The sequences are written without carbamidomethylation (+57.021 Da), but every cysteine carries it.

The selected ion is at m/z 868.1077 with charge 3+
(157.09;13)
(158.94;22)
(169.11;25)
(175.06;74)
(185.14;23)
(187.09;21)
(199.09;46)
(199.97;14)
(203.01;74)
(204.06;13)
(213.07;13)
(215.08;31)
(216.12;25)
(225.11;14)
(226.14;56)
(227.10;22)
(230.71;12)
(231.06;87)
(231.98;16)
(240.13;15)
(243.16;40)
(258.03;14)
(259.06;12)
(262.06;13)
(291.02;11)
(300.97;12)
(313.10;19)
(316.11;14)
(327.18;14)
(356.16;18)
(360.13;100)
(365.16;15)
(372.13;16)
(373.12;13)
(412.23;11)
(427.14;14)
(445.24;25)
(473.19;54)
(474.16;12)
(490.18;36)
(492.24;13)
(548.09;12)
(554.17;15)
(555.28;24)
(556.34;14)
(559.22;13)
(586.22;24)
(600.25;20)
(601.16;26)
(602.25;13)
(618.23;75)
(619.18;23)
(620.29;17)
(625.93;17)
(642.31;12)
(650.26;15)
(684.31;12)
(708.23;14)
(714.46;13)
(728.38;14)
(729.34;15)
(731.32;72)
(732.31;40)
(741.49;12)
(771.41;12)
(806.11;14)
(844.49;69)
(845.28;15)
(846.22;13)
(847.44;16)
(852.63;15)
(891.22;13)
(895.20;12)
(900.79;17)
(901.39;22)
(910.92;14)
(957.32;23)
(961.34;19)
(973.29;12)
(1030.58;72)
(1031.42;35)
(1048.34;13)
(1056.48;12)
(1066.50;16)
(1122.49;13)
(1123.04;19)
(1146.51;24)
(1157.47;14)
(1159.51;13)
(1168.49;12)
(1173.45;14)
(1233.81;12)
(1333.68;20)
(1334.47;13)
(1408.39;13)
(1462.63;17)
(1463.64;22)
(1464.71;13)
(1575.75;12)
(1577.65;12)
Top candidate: TEELIESPKLESSEGEIIQTVDR, probability 99%
Formula: C110H184N28O44
Calculated mass: 2601.3021 Da
Mass error: -0.3 ppm
Matched intensity: 46%
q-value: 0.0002
Neutral mass: 2601.301 Da
Stretches of unproven order: T1-E2, E6-S7, G15-E16, T20-D22
Fragment annotation: y1-18 (157.09) | y1 (175.06) | a2 (203.01) | b2-18 (213.07) | b2 (231.06) | b3 (360.13) | y3-17 (372.13) | b4 (473.19) | b4 M+1 (474.16) | y4 (490.18) | b5 (586.22) | y5-18 (600.25) | y16^3 or y5-17 (601.16) | y5 (618.23) | y5 M+1 (619.18) | y6 (731.32) | y6 M+1 (732.31) | y7 (844.49) | y15^2 (852.63) | y16^2 (901.39) | y9 (1030.58) | y9 M+1 (1031.42) | b10-18 or y20^2 (1122.49) | y10 (1159.51) | y12 (1333.68) | y13 (1462.63) | y14 (1575.75)

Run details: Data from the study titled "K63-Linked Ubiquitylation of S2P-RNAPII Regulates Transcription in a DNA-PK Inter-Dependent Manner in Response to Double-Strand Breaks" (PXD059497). Sample organism: Homo sapiens. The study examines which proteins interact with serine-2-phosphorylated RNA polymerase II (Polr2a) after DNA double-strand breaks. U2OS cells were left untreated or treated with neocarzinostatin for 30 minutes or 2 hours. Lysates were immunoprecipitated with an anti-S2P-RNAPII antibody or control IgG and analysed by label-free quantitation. Sample details: strain: U2OS; material: cell lysate immunoprecipitate; treatment: untreated control; antibody: control IgG; extract: immunoprecipitation, on-bead digestion. Enzyme: trypsin. MS2 spectra: HCD, acquired on Orbitrap Fusion Lumos. Fragment m/z values are accurate only to about 0.5.